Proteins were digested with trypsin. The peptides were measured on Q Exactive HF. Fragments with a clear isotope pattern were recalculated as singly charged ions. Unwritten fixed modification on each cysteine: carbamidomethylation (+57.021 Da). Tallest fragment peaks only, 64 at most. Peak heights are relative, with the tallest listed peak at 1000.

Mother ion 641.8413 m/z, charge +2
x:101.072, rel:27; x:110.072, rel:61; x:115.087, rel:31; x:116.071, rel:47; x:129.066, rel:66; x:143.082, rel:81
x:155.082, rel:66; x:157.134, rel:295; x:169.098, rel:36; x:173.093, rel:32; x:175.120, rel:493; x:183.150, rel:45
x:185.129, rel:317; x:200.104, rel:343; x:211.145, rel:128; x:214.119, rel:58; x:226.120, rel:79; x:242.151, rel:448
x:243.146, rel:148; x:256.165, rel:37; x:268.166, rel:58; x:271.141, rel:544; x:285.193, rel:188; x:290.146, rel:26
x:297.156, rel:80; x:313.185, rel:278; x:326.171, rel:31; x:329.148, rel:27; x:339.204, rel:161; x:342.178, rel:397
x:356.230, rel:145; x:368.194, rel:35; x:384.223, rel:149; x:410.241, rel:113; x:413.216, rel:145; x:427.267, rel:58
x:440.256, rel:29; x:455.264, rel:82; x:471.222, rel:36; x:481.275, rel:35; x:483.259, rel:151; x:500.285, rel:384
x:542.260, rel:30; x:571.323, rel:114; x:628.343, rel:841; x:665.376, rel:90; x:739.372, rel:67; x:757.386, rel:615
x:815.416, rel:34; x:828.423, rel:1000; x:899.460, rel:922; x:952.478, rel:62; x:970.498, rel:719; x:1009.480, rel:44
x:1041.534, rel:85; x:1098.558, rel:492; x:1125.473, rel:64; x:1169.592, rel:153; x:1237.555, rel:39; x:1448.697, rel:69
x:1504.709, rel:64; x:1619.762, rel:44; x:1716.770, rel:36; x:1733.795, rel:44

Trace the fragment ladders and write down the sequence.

Converting the precursor at m/z 641.8413 (2+) to neutral mass gives 1281.668 Da.

y ladder, starting at 19.018 for water plus a proton, read from the C-terminus:
y1 175.120: +156.102 = R
y2 290.146: +115.026 = D
y4 500.285: +210.139 = tentatively L/I + P, order unknown
y5 571.323: +71.038 = A
y6 628.343: +57.020 = G
y7 757.386: +129.043 = E
y8 828.423: +71.037 = A
y9 899.460: +71.037 = A
y10 970.498: +71.038 = A
y11 1041.534: +71.036 = A
y12 1098.558: +57.024 = G
y13 1169.592: +71.034 = A
Spacing between the final y ion and MH+: 113.08 = L/I

The b ions, taken from the N-terminus, build up from a proton (1.007):
b2 185.129: +184.122 = tentatively A + L/I, order unknown
b3 242.151: +57.022 = G
b4 313.185: +71.034 = A
b5 384.223: +71.038 = A
b6 455.264: +71.041 = A

Together the steps give LAGAAAAEGA[210.139 Da]DR, with each open stretch written as its mass. Read L as L or I.

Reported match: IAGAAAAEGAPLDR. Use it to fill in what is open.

- PL: calculated 210.137, observed 210.139
Total: 1281.668 Da calculated, 1281.668 Da from the precursor.

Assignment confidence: 99%
Assignments: {"int. AG-CO": 101.07, "int. AA-CO": 115.09, "int. AG": 129.07, "int. AA": 143.08, "a2": 157.13, "int. AP": 169.10, "y1": 175.12, "int. PL-CO": 183.15, "b2": 185.13, "int. AGA": 200.10, "int. PL": 211.15, "int. AAA": 214.12, "int. GAP": 226.12, "b3": 242.15, "int. AGAA": 271.14, "a4": 285.19, "y2": 290.15, "b4": 313.19, "int. PLD": 326.17, "int. AAEG": 329.15, "int. GAPL": 339.20, "a5": 356.23, "b5": 384.22, "a6": 427.27, "b6": 455.26, "y4-NH3": 483.26, "y4": 500.29, "y5": 571.32, "y6": 628.34, "y7-H2O": 739.37, "y7": 757.39, "y8": 828.42, "y9": 899.46, "y10": 970.50, "y11": 1041.53, "y12": 1098.56, "y13": 1169.59}